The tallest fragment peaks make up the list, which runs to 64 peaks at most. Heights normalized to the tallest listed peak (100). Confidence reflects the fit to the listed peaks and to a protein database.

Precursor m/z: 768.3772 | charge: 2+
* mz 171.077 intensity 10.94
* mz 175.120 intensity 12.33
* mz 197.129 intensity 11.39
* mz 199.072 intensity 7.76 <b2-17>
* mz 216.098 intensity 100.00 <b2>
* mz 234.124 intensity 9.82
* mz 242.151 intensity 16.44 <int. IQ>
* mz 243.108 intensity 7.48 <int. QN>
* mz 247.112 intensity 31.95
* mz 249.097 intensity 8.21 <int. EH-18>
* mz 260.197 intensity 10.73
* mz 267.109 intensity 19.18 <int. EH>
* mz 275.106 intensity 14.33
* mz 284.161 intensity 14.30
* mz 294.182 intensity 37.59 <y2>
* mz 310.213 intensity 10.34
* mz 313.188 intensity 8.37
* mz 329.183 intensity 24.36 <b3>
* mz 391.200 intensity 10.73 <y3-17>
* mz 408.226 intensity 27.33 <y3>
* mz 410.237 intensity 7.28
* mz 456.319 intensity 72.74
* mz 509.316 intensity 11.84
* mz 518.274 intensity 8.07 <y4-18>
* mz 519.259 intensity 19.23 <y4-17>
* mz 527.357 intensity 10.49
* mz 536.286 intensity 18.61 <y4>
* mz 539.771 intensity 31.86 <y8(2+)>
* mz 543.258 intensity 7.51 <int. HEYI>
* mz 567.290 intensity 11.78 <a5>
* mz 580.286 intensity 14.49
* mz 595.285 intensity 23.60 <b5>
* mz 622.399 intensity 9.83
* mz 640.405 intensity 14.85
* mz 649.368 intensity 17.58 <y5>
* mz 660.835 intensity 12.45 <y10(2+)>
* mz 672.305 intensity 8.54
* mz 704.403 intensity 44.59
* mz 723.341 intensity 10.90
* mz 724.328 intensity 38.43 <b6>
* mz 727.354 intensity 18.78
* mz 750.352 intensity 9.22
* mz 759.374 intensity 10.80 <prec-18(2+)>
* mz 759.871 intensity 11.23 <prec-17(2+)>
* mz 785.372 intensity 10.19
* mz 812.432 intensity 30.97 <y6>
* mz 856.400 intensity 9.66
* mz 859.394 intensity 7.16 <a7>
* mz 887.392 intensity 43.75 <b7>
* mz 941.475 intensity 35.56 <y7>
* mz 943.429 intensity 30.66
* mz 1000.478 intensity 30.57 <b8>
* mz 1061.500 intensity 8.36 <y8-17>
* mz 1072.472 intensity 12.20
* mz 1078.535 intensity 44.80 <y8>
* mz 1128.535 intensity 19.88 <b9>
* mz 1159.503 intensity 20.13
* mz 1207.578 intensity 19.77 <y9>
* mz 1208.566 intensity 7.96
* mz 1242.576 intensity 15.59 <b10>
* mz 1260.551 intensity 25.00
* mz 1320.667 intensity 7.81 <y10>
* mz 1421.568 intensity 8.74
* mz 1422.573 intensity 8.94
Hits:
- TNLEHEYIQNFK, 99%
Calculated mass: 1534.7416 Da
Mass error: -1.1 ppm
Matched intensity: 59%
Backbone bonds with an ion: 9 of 11
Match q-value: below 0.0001
From protein: Microtubule-associated protein RP/EB family member 1 (693103, A0A8R2HRI2)
Neutral mass: 1534.740 Da

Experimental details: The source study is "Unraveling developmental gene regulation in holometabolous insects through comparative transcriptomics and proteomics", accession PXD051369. Organism(s): Bombyx mori. The sample: material: whole animal; time: pupa, day 3 post-pupation; stage: pupa. Proteins were subjected to digestion with trypsin. Spectra were acquired by HCD fragmentation; the instrument was Orbitrap Exploris 480.